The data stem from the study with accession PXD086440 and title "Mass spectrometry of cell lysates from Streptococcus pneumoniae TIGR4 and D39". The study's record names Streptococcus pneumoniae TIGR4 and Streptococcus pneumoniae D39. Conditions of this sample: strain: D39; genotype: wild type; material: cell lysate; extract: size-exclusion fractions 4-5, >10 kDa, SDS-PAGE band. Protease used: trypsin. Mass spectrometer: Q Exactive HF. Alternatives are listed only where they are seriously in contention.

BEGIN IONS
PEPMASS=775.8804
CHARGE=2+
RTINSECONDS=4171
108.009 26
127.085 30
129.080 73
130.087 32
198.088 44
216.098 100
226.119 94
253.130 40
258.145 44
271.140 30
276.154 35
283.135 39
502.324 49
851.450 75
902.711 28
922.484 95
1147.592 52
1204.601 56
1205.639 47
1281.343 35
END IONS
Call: AGSMGPQASFDLLEK - 0.99
Modifications: none | Molecular formula: C67H107N17O23S | Monoisotopic mass: 1549.7446 Da | Precursor error: +1.0 ppm | Intensity explained: 66% | Bond coverage: 7 of 14 | Organism: Streptococcus pneumoniae | Order taken from the database: A1-S3, P6-Q7, S9-D11, E14-K15
Peak labels: {"276.154": "y2", "502.324": "y4", "851.450": "y7", "922.484": "y8", "1147.592": "y10", "1204.601": "y11", "216.098": "b3", "130.087": "y1-17", "258.145": "y2-18", "198.088": "b3-18", "226.119": "int(PQ)"}